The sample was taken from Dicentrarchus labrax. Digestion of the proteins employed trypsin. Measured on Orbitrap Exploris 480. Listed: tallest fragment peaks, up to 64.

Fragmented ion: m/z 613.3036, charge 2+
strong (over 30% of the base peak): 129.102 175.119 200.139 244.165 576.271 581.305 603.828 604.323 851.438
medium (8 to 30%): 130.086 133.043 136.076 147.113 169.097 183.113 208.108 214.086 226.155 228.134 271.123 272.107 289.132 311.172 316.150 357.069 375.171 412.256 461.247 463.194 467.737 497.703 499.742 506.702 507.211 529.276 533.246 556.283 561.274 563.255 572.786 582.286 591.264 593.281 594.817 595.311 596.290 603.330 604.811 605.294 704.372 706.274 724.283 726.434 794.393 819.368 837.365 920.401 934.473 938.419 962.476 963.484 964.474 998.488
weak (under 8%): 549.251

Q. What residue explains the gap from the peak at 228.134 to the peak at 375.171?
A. gap=147.037; residue=methionine (M) with oxidation; residue mass=147.035

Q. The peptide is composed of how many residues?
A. Residues: 10.

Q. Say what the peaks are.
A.
- 175.12: y1
- 461.25: y4
- 576.27: y5
- 704.37: y6
- 851.44: y7
- 998.49: y8
- 499.74: y8²⁺
- 556.28: y9²⁺
- 228.13: b2
- 375.17: b3
- 934.47: y8-CH4SO
- 311.17: b3-CH4SO
- 200.14: a2
- 581.31: parent-CH4SO²⁺

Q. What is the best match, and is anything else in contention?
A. NLM(ox)FKDSAQR (prob. 99%)